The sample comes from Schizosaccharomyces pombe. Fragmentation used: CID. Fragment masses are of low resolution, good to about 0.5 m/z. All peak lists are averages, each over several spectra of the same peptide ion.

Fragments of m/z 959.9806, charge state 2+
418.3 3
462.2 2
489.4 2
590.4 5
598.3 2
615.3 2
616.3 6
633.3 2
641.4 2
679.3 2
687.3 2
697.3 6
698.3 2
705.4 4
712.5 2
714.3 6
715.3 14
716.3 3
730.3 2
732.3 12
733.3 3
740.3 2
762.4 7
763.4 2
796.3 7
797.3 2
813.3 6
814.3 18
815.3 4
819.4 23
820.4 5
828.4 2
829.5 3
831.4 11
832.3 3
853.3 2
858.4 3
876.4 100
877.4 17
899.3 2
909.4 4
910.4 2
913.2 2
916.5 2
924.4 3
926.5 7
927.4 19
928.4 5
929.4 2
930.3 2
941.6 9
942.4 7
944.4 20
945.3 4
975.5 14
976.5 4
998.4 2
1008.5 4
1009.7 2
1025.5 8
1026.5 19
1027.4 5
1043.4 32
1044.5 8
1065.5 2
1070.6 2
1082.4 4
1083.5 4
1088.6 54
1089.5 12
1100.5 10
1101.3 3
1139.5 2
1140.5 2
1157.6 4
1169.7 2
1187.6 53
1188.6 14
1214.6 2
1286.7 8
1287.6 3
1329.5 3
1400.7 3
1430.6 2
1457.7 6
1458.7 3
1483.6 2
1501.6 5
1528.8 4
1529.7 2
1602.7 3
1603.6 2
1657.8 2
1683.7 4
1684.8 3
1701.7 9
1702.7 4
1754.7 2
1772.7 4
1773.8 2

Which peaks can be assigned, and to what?
y4 at 418.3 | y6 at 590.4 | y7 at 705.4 | y8 at 762.4 | y9 at 819.4 | y10 at 876.4 | y11 at 975.5 | y12 at 1088.6 | y13 at 1187.6 | y14 at 1286.7 | y15 at 1400.7 | y16 at 1457.7 | y17 at 1528.8 | y18(2+) at 829.5 | y19(2+) at 909.4 | b6 at 633.3 | b7 at 732.3 | b8 at 831.4 | b9 at 944.4 | b10 at 1043.4 | b11 at 1100.5 | b12 at 1157.6 | b13 at 1214.6 | b14 at 1329.5 | b15 at 1430.6 | b16 at 1501.6 | b17 at 1602.7 | b18 at 1701.7 | b19 at 1772.7 | y10-H2O at 858.4 | y12-H2O at 1070.6 | b6-H2O at 615.3 | b6-NH3 at 616.3 | b7-H2O at 714.3 | b7-NH3 at 715.3 | b8-H2O at 813.3 | b8-NH3 at 814.3 | b9-H2O at 926.5 | b9-NH3 at 927.4 | b10-H2O at 1025.5 | b10-NH3 at 1026.5 | b18-H2O at 1683.7 | b7-NH3 M+1 at 716.3 | b7 M+1 at 733.3 | y8 M+1 at 763.4 | b8-NH3 M+1 at 815.3 | y9 M+1 at 820.4 | b8 M+1 at 832.3 | y10 M+1 at 877.4 | b9-NH3 M+1 at 928.4 | b9 M+1 at 945.3 | y11 M+1 at 976.5 | b10-NH3 M+1 at 1027.4 | b10 M+1 at 1044.5 | y12 M+1 at 1089.5 | b11 M+1 at 1101.3 | y13 M+1 at 1188.6 | y14 M+1 at 1287.6 | y16 M+1 at 1458.7 | y17 M+1 at 1529.7 | b17 M+1 at 1603.6 | b18 M+1 at 1702.7 | b19 M+1 at 1773.8

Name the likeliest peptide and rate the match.
1) TC[+57.0215]EAGNVVIVGGGDTATVAK (0.99)

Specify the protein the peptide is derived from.
Phosphoglycerate kinase (pgk1, O60101), residues 359 to 378.

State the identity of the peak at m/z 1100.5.
Assignment for m/z 1100.5: b11, i.e. the first 11 residues (TCEAGNVVIVG), charge 1+.

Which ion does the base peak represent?
m/z 876.4 is identified as y10, representing the last 10 residues (GGGDTATVAK), charge 1+.